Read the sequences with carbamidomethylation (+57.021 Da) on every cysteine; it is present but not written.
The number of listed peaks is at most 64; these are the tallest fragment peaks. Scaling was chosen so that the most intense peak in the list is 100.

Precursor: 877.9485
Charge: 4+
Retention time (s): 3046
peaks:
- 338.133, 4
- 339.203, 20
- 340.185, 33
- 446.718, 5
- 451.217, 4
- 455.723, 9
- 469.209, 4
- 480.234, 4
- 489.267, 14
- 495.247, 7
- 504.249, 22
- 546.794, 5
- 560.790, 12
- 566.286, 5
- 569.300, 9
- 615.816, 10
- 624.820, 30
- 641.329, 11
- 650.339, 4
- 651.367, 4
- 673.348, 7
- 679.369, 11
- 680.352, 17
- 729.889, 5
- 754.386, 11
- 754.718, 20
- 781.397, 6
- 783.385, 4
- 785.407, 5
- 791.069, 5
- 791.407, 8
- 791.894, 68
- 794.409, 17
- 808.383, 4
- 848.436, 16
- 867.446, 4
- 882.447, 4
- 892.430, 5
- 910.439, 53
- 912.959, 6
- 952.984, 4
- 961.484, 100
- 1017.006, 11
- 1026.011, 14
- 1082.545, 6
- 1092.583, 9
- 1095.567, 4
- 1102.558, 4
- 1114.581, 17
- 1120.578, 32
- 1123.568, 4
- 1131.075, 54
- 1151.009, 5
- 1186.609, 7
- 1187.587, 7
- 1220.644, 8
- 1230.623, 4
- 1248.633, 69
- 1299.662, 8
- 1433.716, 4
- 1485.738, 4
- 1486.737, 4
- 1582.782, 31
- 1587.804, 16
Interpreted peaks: {"int. PIQ": 339.203, "int. EPI": 340.185, "b8-H2O++": 446.718, "b8++": 455.723, "b4+": 480.234, "y5+": 489.267, "b9-H2O++": 495.247, "b9++": 504.249, "b10++": 560.790, "int. PLEPE": 566.286, "b11-H2O++": 615.816, "b11++": 624.820, "y19+++": 641.329, "y13++": 650.339, "b12++": 673.348, "int. PLEPEL": 679.369, "b6+": 680.352, "b13++": 729.889, "y22+++": 754.386, "y22+++ isotope": 754.718, "b7+": 781.397, "y16-NH3++": 783.385, "b14-H2O++": 785.407, "y16++": 791.894, "b14++": 794.409, "y17++": 848.436, "a8+": 882.447, "b8-H2O+": 892.430, "b8+": 910.439, "y18++": 912.959, "y19++": 961.484, "y20-H2O++": 1017.006, "y20++": 1026.011, "y21++": 1082.545, "a10+": 1092.583, "b10-H2O+": 1102.558, "y11+": 1114.581, "b10+": 1120.578, "y22++": 1131.075, "a11+": 1220.644, "b11-H2O+": 1230.623, "b11+": 1248.633, "y13+": 1299.662, "y15+": 1485.738, "y15+ isotope": 1486.737, "y16+": 1582.782, "b14+": 1587.804}
Putative IDs:
1. ERGHTVTEPIQPLEPELPGEGQPEARATPGSTK: secure
Formula: C150H242N44O53
Calculated mass: 3507.7594 Da
Share of listed intensity explained: 91%
Source protein: DNA-directed RNA polymerase I subunit RPA34 (POLR1G, O15446)
Observed mass: 3507.765 Da

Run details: In terms of species, the sample is from Homo sapiens. The sample: strain: U2OS; treatment: hydroxyurea; time: 2 h; extract: His10-SUMO-2 conjugate purification (denaturing). Proteins were cut into peptides with trypsin. The peptide ions were fragmented by HCD.